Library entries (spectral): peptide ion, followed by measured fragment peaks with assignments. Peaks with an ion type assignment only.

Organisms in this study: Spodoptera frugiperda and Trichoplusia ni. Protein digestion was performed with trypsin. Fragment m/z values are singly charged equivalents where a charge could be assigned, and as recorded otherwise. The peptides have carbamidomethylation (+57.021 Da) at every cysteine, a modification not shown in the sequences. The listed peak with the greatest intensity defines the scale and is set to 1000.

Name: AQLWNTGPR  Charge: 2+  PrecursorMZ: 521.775
159.09   34 [W immonium]
183.08   147 [b2-NH3]
200.10   449 [b2]
272.18   38 [y2]
313.19   36 [b3]
329.19   64 [y3]
430.24   68 [y4]
477.25   73 [y8-H2O^2+]
527.26   19 [y5-NH3]
544.29   273 [y5]
730.36   609 [y6]
826.42   20 [y7-NH3]
843.45   1000 [y7]
954.48   95 [y8-NH3]
Conf.: 99%

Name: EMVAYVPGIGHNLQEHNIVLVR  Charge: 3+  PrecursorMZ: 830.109
136.08   223 [Y immonium]
175.12   45 [y1]
233.10   104 [a2]
261.09   126 [b2]
274.19   28 [y2]
334.18   34 [int. VAY]
342.15   50 [b3-H2O]
360.16   31 [b3]
413.19   36 [b4-H2O]
431.19   34 [b4]
599.43   25 [y5]
713.46   33 [y6]
850.51   117 [y7]
889.50   39 [y16-H2O^2+]
890.00   37 [y16-NH3^2+]
961.54   43 [y8-H2O]
1107.63   41 [y9]
1220.71   37 [y10]
1334.75   78 [y11]
1528.83   40 [y13]
1796.00   1000 [y16]
1895.06   117 [y17]
Conf.: 99%

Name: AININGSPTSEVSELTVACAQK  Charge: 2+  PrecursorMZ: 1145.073
185.13   120 [b2]
228.13   185 [int. IN]
299.17   550 [b3]
384.26   207 [a4]
412.26   115 [b4]
506.24   200 [y4]
577.28   445 [y5]
676.34   163 [y6]
777.40   250 [y7]
890.48   196 [y8]
1106.55   204 [y10]
1619.81   1000 [y15]
1763.84   235 [y17]
Conf.: 99%

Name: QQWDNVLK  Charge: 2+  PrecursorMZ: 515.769
129.10   161 [y1-H2O]
130.09   208 [y1-NH3]
147.11   521 [y1]
159.09   367 [W immonium]
230.08   52 [int. DN]
239.11   103 [b2-H2O]
240.10   312 [b2-NH3]
242.19   33 [y2-H2O]
257.12   50 [b2]
260.20   353 [y2]
302.11   47 [int. WD]
329.15   133 [int. DNV]
359.26   106 [y3]
379.20   168 [y6-NH3^2+]
416.16   125 [int. WDN]
442.74   39 [y7-H2O^2+]
473.31   182 [y4]
540.22   34 [b4-H2O]
588.34   450 [y5]
654.26   396 [b5-H2O]
753.33   334 [b6-H2O]
774.41   1000 [y6]
866.42   126 [b7-H2O]
885.45   138 [y7-NH3]
Conf.: 99%

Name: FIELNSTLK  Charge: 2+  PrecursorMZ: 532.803
120.08   342 [F immonium]
129.10   36 [y1-H2O]
147.11   45 [y1]
187.14   55 [int. TL-CO]
215.14   38 [int. TL]
233.17   623 [a2]
243.13   18 [int. IE]
260.20   20 [y2]
261.16   117 [b2]
361.25   35 [y3]
390.20   20 [b3]
448.28   40 [y4]
562.32   93 [y5]
675.41   217 [y6]
786.44   102 [y7-H2O]
787.43   49 [y7-NH3]
804.45   1000 [y7]
917.53   116 [y8]
Conf.: 99%